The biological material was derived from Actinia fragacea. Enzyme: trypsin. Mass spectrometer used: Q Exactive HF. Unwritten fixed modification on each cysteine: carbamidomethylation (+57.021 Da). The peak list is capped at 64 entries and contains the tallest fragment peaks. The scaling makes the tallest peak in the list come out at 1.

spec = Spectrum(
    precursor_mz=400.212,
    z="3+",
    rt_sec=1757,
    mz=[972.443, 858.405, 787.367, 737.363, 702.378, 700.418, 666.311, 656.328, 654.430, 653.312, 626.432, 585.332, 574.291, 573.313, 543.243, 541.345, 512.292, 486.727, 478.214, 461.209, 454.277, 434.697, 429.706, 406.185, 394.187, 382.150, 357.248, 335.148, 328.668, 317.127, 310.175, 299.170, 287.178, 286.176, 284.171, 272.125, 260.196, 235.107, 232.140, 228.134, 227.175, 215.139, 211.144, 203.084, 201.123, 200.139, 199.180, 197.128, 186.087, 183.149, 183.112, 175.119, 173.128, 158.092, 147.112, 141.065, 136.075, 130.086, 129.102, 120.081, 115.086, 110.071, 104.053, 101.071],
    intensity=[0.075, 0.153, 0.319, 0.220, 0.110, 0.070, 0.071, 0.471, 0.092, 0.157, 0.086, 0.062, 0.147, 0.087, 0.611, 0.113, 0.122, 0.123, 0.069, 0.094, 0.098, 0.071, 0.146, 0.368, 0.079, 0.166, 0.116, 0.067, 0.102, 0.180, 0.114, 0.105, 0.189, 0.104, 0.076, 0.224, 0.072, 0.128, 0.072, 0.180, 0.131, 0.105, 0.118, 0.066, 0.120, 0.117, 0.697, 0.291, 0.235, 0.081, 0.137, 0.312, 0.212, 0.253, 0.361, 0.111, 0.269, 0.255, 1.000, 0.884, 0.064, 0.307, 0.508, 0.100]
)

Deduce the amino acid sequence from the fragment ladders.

The precursor's neutral mass is 1197.614 Da, given m/z 400.212 and charge 3+.

In the y series, reading runs from the C-terminus and begins at water plus a proton (19.018):
y1 175.119: +156.101 = R
y2 335.148: +160.029 = C(+57.02)
y3 406.185: +71.037 = A
y4 543.243: +137.058 = H
y5 656.328: +113.085 = L/I
y6 787.367: +131.039 = M
y7 858.405: +71.038 = A
y8 972.443: +114.038 = N
Interval from the last y ion to the full peptide (MH+): 226.18 = possibly L/I + L/I

These singly charged ions give only part of the sequence: [226.18 Da]NAMLHACR. Mass does not tell L from I, so L stands for either.

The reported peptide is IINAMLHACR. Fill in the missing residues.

Gap 226.18 -> II (226.168)
The whole peptide comes to 1197.611 Da, against 1197.614 measured.

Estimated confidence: 0.99
Marked peaks: imm(M) 104.053 | imm(H) 110.071 | y1-NH3 158.092 | y1 175.119 | a2 199.180 | b2 227.175 | y4++ 272.125 | int INA 299.170 | int NAM 317.127 | y5++ 328.668 | y2 335.148 | y6++ 394.187 | y3 406.185 | y7++ 429.706 | y8-NH3++ 478.214 | y8++ 486.727 | y4 543.243 | y5 656.328 | y6 787.367 | y7 858.405 | y8 972.443